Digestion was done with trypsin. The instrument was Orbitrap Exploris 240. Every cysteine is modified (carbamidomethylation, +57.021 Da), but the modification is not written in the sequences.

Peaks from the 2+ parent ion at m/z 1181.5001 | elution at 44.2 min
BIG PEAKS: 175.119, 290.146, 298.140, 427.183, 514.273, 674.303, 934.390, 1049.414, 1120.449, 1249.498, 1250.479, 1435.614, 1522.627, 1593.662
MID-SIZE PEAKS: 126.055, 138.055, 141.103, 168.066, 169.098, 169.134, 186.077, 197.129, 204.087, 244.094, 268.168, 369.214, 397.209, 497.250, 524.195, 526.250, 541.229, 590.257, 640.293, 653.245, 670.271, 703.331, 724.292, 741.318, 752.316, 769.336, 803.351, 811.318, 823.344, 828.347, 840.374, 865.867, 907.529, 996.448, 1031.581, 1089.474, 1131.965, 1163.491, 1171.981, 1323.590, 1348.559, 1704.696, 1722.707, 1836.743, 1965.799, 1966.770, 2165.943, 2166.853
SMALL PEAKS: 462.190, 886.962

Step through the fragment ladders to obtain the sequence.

Precursor record: m/z 1181.5001 | charge 2+ | neutral mass 2360.986 Da.

y series | from C-terminus | start H2O + H+ (19.018):
y1 175.119: +156.101 = R
y 514.273: +339.154 = an unread stretch
y 674.303: +160.030 = C(+57.02)
y 803.351: +129.048 = E
y 934.390: +131.039 = M
y 1049.414: +115.024 = D
y 1120.449: +71.035 = A
y 1249.498: +129.049 = E
y 1348.559: +99.061 = V
y 1522.627: +174.068 = perhaps S + S
y 1593.662: +71.035 = A
y 1722.707: +129.045 = E
y 1836.743: +114.036 = N
y 1965.799: +129.056 = E
Taking the last y ion from MH+ leaves 396.19 = an unread stretch

b series, reading in from the N-terminus, initial value a proton (1.007):
b2 197.129: +196.122 = a gap consistent with P + V
b3 268.168: +71.039 = A
b4 397.209: +129.041 = E
b5 526.250: +129.041 = E
b6 640.293: +114.043 = N
b7 769.336: +129.043 = E
b8 840.374: +71.038 = A

The steps fix {196.122}AEENEA{174.068}VEADMEC{339.154}R, where a mass stands for residues that they leave open.

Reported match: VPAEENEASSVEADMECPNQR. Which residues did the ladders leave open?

196.122 = VP (calculated 196.121)
174.068 = SS (calculated 174.064)
339.154 = PNQ (calculated 339.154)
Total: 2360.985 Da calculated, 2360.986 Da from the precursor.

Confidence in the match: firm
Assigned peaks:
y10	1249.498
y13	1522.627
y4	514.273
y7	934.390
y14	1593.662
y9	1120.449
y5	674.303
y12	1435.614
y1	175.119
int PAEE	427.183
int PAE	298.140
y8	1049.414
y11	1348.559
int PAEENE	670.271
b2	197.129
b4	397.209
y6	803.351
b7	769.336
b8	840.374
a2	169.134
y16	1836.743
b5	526.250
int PA	169.098
y15	1722.707
int PAEEN	541.229
y4-NH3	497.250
b6	640.293
b3	268.168
y20++	1131.965
b8-NH3	823.344
y17	1965.799
a4	369.214
y15-H2O	1704.696
int PA-CO	141.103
b7-NH3	752.316
int EN	244.094